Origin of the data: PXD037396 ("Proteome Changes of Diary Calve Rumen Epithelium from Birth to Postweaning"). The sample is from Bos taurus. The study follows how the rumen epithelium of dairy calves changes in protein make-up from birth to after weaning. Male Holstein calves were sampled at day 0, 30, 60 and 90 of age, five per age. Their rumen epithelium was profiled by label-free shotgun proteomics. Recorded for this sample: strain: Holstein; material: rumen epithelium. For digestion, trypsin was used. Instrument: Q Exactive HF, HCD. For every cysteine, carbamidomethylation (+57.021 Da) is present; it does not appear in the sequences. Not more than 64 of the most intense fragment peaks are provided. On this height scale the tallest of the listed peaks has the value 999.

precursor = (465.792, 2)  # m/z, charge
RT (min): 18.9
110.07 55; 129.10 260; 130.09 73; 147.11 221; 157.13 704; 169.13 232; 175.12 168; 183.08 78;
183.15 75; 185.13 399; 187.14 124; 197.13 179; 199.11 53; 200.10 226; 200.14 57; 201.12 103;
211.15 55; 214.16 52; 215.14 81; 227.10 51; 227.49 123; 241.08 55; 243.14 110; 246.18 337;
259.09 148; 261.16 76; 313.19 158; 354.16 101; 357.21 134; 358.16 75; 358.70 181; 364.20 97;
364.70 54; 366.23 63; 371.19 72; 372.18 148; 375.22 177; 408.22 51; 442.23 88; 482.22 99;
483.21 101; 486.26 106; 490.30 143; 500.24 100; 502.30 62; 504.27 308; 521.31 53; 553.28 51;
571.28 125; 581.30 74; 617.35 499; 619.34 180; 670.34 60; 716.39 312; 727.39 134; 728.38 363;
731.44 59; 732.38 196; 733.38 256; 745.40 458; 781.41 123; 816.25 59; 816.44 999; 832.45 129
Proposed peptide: KAPILFNK
ID confidence: good, 90%
Modified residues: none | Molecular formula: C45H75N11O10 | Bond coverage: 5 of 7 | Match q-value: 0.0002 | From protein: NAD(P) transhydrogenase, mitochondrial (NNT, P11024) | Measured neutral mass: 929.569 Da | Order taken from the database: K1-A2, P3-I4
Peak labels:
110.07 55 = unassigned; 129.10 260 = y1-18; 130.09 73 = y1-17; 147.11 221 = y1; 157.13 704 = unassigned; 169.13 232 = unassigned; 175.12 168 = unassigned; 183.08 78 = unassigned;
183.15 75 = unassigned; 185.13 399 = unassigned; 187.14 124 = unassigned; 197.13 179 = b4-17(2+); 199.11 53 = unassigned; 200.10 226 = unassigned; 200.14 57 = b2; 201.12 103 = unassigned;
211.15 55 = unassigned; 214.16 52 = unassigned; 215.14 81 = unassigned; 227.10 51 = unassigned; 227.49 123 = unassigned; 241.08 55 = unassigned; 243.14 110 = unassigned; 246.18 337 = unassigned;
259.09 148 = unassigned; 261.16 76 = y2; 313.19 158 = unassigned; 354.16 101 = unassigned; 357.21 134 = unassigned; 358.16 75 = unassigned; 358.70 181 = unassigned; 364.20 97 = unassigned;
364.70 54 = unassigned; 366.23 63 = y6(2+); 371.19 72 = unassigned; 372.18 148 = unassigned; 375.22 177 = unassigned; 408.22 51 = y3; 442.23 88 = unassigned; 482.22 99 = unassigned;
483.21 101 = unassigned; 486.26 106 = unassigned; 490.30 143 = unassigned; 500.24 100 = unassigned; 502.30 62 = unassigned; 504.27 308 = unassigned; 521.31 53 = y4; 553.28 51 = unassigned;
571.28 125 = unassigned; 581.30 74 = unassigned; 617.35 499 = unassigned; 619.34 180 = unassigned; 670.34 60 = unassigned; 716.39 312 = unassigned; 727.39 134 = unassigned; 728.38 363 = unassigned;
731.44 59 = y6; 732.38 196 = unassigned; 733.38 256 = unassigned; 745.40 458 = unassigned; 781.41 123 = unassigned; 816.25 59 = unassigned; 816.44 999 = unassigned; 832.45 129 = unassigned